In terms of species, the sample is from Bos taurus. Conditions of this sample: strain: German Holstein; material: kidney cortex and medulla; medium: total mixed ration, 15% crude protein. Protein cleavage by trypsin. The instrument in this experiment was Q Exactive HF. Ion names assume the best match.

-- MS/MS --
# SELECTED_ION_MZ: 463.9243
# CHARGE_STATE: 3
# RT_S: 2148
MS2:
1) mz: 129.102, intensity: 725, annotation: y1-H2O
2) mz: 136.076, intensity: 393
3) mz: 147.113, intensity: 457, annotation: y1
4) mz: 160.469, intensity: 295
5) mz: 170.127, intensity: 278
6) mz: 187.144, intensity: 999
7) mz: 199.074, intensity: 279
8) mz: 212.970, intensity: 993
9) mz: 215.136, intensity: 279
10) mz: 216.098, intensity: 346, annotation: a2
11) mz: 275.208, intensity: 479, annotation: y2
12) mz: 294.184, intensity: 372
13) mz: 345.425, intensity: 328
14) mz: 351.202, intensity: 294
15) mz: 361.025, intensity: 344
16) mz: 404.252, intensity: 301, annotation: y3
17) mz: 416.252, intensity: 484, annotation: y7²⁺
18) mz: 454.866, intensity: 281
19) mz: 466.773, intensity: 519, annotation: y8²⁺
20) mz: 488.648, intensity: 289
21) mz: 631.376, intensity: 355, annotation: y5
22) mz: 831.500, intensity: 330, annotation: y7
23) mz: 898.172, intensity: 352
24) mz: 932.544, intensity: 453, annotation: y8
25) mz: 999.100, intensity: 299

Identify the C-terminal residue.
Lysine, written K.

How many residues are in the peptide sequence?
12 residues in total.

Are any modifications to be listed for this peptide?
No, none.

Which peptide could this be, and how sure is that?
1) NETLTSLNLEKK: very strong

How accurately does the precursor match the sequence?
The theoretical value, m/z 463.9243, yields a relative error of 0.0 ppm.

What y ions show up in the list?
y1, y2, y3, y5, y7 and y8.